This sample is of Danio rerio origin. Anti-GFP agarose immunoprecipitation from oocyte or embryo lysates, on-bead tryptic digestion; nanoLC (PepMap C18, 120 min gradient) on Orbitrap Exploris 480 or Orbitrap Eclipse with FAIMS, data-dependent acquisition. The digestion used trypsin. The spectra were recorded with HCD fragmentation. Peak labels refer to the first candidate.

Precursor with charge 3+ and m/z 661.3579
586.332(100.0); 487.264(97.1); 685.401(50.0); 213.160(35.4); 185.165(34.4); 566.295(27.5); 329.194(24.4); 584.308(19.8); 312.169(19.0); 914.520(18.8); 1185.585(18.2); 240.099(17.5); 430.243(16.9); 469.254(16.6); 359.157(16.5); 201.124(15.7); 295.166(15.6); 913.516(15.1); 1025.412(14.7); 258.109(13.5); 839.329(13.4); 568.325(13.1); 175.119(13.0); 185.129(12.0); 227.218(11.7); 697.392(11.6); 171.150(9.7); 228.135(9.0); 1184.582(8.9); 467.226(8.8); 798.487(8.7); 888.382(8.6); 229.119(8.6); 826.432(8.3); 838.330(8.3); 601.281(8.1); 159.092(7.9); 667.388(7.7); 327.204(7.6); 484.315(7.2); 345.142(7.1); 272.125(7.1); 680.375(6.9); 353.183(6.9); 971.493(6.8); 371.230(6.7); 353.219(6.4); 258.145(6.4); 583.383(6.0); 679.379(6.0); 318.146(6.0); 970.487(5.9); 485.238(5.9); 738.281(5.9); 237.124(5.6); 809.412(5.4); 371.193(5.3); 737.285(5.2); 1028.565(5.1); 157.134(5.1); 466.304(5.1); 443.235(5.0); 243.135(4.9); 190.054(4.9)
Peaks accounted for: 175.119 -> y(1), 329.194 -> y(3), 430.243 -> y(4), 487.264 -> y(5), 586.332 -> y(6), 685.401 -> y(7), 798.487 -> y(8), 913.516 -> y(9), 258.109 -> b(2), 371.193 -> b(3), 485.238 -> b(4), 584.308 -> b(5), 697.392 -> b(6), 826.432 -> b(7), 970.487 -> b(9), 1184.582 -> b(11), 312.169 -> y(3)-NH3, 469.254 -> y(5)-H2O, 568.325 -> y(6)-H2O, 667.388 -> y(7)-H2O, 240.099 -> b(2)-H2O, 353.183 -> b(3)-H2O, 467.226 -> b(4)-H2O, 566.295 -> b(5)-H2O, 679.379 -> b(6)-H2O, 809.412 -> b(7)-NH3, 185.165 -> VL-CO internal, 201.124 -> DI-CO internal, 213.160 -> VL internal, 228.135 -> LN internal, 229.119 -> DI internal, 243.135 -> LE internal, 258.145 -> VGT internal, 272.125 -> GVD internal, 327.204 -> LNV internal, 359.157 -> SGVD internal, 971.493 -> b(9) 13C
Leading candidate: EQLNVLESGVDIVVGTPGR
Match probability: 99%
Formula: C85H144N24O30; Monoisotopic mass: 1981.0480 Da; Cleavages seen: 15 of 18; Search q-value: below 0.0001; Protein: ATP-dependent RNA helicase (ddx1, F1R2L8); Protein's organism: Danio rerio; Observed mass: 1981.052 Da